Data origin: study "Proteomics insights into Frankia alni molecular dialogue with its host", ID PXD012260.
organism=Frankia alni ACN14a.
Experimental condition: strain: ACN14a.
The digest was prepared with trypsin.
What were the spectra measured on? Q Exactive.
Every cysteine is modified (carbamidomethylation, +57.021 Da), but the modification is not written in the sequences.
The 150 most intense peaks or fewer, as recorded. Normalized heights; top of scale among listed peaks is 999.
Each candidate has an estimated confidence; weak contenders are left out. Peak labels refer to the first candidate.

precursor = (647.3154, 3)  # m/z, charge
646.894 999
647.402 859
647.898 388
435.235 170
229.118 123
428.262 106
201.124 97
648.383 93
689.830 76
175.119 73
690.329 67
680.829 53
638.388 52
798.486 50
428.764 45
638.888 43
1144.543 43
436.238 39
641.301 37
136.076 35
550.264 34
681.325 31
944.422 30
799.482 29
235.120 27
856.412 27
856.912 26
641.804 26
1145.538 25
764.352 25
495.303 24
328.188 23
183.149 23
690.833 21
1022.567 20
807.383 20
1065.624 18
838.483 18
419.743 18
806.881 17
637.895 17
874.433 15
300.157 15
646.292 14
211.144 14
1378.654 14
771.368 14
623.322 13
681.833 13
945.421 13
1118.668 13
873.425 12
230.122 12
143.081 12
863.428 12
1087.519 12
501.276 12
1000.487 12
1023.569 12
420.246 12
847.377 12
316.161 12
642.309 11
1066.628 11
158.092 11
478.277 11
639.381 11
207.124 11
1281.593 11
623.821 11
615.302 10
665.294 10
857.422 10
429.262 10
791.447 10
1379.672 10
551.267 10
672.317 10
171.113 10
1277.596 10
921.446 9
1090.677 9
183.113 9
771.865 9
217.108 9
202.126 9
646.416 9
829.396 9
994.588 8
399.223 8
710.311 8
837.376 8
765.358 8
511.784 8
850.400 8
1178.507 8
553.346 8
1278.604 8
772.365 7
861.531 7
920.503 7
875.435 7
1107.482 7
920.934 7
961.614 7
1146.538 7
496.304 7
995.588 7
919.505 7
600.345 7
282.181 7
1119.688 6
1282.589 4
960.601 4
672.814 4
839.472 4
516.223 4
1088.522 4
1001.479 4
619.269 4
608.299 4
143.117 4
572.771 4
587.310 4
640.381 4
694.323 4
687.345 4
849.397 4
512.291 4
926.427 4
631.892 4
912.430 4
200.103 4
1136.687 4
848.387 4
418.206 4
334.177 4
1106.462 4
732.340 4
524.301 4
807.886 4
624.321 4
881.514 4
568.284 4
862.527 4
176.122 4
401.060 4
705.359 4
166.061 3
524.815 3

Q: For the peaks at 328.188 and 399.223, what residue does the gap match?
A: Between the peaks lies a gap of 71.035, matching alanine (A), for which the residue mass is 71.037.

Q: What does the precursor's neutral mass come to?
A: M = (m/z − 1.00728) × 3 = 1938.924 Da.

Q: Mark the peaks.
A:
175.119 y1
435.235 y3
550.264 y4
665.294 y5
764.352 y6
863.428 y7
1000.487 y8
1087.519 y9
1144.543 y10
572.771 y10++
1281.593 y11
641.301 y11++
1378.654 y12
689.830 y12++
771.368 y13++
806.881 y14++
856.412 y15++
920.934 y16++
229.118 b2
328.188 b3
399.223 b4
158.092 y1-NH3
418.206 y3-NH3
680.829 y12-H2O++
912.430 y16-NH3++
201.124 a2
143.117 internal VA-CO
171.113 internal VA
207.124 internal PH-CO
235.120 internal PH
300.157 internal EVA
334.177 internal VAY
615.302 internal PHGSHV
136.076 imm. Y
176.122 y1 iso1
202.126 a2 iso1
230.122 b2 iso1
436.238 y3 iso1
551.267 y4 iso1
641.804 y11++ iso1
642.309 y11++ iso2
681.325 y12-H2O++ iso1
690.329 y12++ iso1
690.833 y12++ iso2
765.358 y6 iso1
771.865 y13++ iso1
772.365 y13++ iso2
807.383 y14++ iso1
807.886 y14++ iso2
856.912 y15++ iso1
1088.522 y9 iso1
1145.538 y10 iso1
1146.538 y10 iso2
1282.589 y11 iso1

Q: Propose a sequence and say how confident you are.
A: VEVAYPHGSHVVDDPYR 0.99

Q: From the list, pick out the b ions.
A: b2, b3 and b4.

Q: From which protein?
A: 1,4-alpha-glucan branching enzyme GlgB (glgB, Q0RDE2), residues 163 to 179.